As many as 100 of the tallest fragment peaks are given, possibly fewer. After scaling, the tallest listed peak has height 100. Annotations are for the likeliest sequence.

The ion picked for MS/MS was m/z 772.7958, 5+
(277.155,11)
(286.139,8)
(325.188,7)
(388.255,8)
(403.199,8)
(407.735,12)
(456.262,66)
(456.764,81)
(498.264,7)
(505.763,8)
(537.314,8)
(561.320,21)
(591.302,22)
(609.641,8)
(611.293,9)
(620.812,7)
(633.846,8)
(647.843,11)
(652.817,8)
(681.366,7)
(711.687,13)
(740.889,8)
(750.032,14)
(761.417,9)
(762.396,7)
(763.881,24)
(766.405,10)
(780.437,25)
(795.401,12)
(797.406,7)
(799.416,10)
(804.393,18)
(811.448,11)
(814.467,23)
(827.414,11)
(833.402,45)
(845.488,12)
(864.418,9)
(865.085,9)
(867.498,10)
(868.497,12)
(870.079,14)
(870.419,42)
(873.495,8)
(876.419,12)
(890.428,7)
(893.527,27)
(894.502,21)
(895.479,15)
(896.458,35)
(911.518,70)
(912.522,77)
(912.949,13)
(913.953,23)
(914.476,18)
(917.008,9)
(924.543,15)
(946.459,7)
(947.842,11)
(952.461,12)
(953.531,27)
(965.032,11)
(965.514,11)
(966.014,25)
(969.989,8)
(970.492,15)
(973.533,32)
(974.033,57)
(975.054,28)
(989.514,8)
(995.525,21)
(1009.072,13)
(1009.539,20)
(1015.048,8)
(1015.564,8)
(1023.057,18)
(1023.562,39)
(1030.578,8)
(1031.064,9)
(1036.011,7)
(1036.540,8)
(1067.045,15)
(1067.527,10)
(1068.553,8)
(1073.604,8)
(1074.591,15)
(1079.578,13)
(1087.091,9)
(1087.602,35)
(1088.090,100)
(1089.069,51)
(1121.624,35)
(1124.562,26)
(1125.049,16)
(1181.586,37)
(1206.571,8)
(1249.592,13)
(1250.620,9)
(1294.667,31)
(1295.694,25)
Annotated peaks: 873.495 y7 | 1073.604 y9 +SL | 537.314 y9++ | 966.014 y17++ | 1067.045 y19++ +SD | 711.687 y19+++ | 1124.562 y20++ +D | 750.032 y20+++ | 804.393 y21+++ +Y | 1249.592 y22++ +S | 833.402 y22+++ | 277.155 b2 +IY | 681.366 b6 | 780.437 b7 +V | 893.527 b8 +L | 1121.624 b10 +LD | 561.320 b10++
Interpretation: IYPHGLVLLDLQSYDSDAQGKQETDSLLNKIEEK (prob. 90%)
Formula: C170H271N43O59 | Calculated monoisotopic mass: 3858.9527 Da | Error: -2.6 ppm | Cleavages seen: 12 of 33

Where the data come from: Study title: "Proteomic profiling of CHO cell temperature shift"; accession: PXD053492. The specimen is from Cricetulus griseus. Experimental condition: strain: CHO-K1 (monoclonal antibody producing); material: cells; medium: SFM-II; treatment: 37 °C (no shift). Proteolysis was carried out with trypsin. Setup: Orbitrap Eclipse, HCD.